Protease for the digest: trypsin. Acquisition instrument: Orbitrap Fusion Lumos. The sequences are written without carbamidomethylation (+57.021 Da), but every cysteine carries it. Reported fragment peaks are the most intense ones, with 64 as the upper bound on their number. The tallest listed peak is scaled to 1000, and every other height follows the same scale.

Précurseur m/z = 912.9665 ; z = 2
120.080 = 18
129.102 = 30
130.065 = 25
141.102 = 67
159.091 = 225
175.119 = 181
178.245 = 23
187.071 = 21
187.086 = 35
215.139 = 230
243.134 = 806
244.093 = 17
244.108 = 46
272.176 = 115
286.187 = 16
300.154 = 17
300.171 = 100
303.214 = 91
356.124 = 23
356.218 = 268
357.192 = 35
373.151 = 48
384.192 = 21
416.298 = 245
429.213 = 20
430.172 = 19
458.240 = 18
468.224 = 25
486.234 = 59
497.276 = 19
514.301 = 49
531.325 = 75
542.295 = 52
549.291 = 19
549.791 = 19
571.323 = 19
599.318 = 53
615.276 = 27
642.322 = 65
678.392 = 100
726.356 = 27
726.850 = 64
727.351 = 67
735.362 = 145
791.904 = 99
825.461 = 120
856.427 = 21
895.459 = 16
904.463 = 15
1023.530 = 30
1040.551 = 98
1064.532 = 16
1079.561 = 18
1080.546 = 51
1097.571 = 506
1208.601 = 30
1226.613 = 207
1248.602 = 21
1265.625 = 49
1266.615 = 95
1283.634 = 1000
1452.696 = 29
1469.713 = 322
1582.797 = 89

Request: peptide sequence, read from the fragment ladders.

Precursor at m/z 912.9665 and 2+, hence neutral mass 1823.918 Da.

y ions: C-terminus first, starting mass water plus a proton (19.018):
y1 175.119: +156.101 = R
y2 303.214: +128.095 = K
y3 416.298: +113.084 = L/I
y4 531.325: +115.027 = D
y5 678.392: +147.067 = F
y6 825.461: +147.069 = F
y8 1040.551: +215.090 = a gap consistent with N + T, or Q + S
y9 1097.571: +57.020 = G
y10 1226.613: +129.042 = E
y11 1283.634: +57.021 = G
y12 1469.713: +186.079 = W
y13 1582.797: +113.084 = L/I
Last y -> MH+ (whole peptide): 242.13 = a gap consistent with E + L/I, or K + N

In the b series, reading runs from the N-terminus and begins at a proton (1.007):
b2 243.134: +242.127 = a gap consistent with E + L/I, or K + N
b3 356.218: +113.084 = L/I
b4 542.295: +186.077 = W
b5 599.318: +57.023 = G

From these steps alone: [gap 242.127]LWGEG[gap 215.090]FFDLKR. L stands for leucine or isoleucine, which have the same mass.

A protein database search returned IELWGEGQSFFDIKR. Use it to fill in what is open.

242.127 Da is IE, whose residues add up to 242.127.
215.090 Da is QS, whose residues add up to 215.091.
Peptide mass: 1823.921 Da (calculated).

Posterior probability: 99%
Ion assignments:
120.080	Imm-F
159.091	Imm-W
175.119	y1
187.071	internal GE
215.139	a2
243.134	b2
244.093	internal GEG
244.108	internal WG
272.176	internal LW-CO
286.187	y2-NH3
300.171	internal LW
303.214	y2
356.218	b3
357.192	internal LWG
373.151	internal WGE
416.298	y3
429.213	internal ELW
430.172	internal WGEG
486.234	internal ELWG
514.301	y4-NH3
531.325	y4
542.295	b4
549.291	y9²⁺
549.791	y9²⁺ isotope
571.323	a5
599.318	b5
642.322	y11²⁺
678.392	y5
726.356	y12-H2O²⁺
726.850	y12-NH3²⁺
727.351	y12-NH3²⁺ isotope
735.362	y12²⁺
791.904	y13²⁺
825.461	y6
856.427	y14²⁺
895.459	y7-NH3
1023.530	y8-NH3
1040.551	y8
1079.561	y9-H2O
1080.546	y9-NH3
1097.571	y9
1208.601	y10-H2O
1226.613	y10
1265.625	y11-H2O
1266.615	y11-NH3
1283.634	y11
1452.696	y12-NH3
1469.713	y12
1582.797	y13